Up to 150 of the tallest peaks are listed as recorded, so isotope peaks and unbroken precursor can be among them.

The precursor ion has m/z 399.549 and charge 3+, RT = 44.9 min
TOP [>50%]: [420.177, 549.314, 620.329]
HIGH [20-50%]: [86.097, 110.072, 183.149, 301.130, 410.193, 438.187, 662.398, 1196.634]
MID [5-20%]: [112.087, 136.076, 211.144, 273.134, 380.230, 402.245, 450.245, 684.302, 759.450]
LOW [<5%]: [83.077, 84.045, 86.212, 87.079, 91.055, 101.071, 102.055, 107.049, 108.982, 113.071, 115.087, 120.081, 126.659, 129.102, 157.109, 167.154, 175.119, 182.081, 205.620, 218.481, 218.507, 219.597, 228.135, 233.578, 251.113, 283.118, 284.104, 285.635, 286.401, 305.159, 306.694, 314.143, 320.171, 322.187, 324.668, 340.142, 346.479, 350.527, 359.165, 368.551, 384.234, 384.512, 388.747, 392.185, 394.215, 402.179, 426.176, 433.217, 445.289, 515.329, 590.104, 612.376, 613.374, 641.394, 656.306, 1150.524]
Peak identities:
y(2) +RF 322.187
y(3) +Q 450.245
y(4) +V 549.314
y(5) +I 662.398
y(6) +P 759.450
y(6)²⁺ 380.230
b(2) +HY 301.130
b(3) +H 438.187
b(3)²⁺ 219.597
b(5)²⁺ +PI 324.668
y(2)-NH3 305.159
y(3)-NH3 433.217
b(2)-H2O 283.118
b(3)-H2O 420.177
a(2) 273.134
a(3) 410.193
precursor 1196.634
PI-CO internal 183.149
PI internal 211.144
VQ internal 228.135
VQR internal 384.234
imm Q-NH3 84.045
imm L/I 86.097
imm Q 101.071
imm H 110.072
imm R-NH3 112.087
imm F 120.081
imm Y 136.076
Likeliest peptide: HYHPIVQRF
Assignment confidence: 99%
Theoretical neutral mass: 1195.6251 Da | Explained intensity: 77% | Observed mass: 1195.625 Da | Order not shown by the fragments: H1-Y2, R8-F9

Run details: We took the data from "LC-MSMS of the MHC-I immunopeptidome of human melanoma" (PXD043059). The sample was obtained from Homo sapiens. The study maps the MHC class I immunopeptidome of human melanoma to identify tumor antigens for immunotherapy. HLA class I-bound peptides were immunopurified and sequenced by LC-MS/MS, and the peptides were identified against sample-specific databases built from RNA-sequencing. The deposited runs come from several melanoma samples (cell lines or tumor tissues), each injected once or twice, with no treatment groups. Experimental condition: extract: MHC class I immunoprecipitated peptides. Protease: none. Tandem mass spectra were obtained on orbitrap.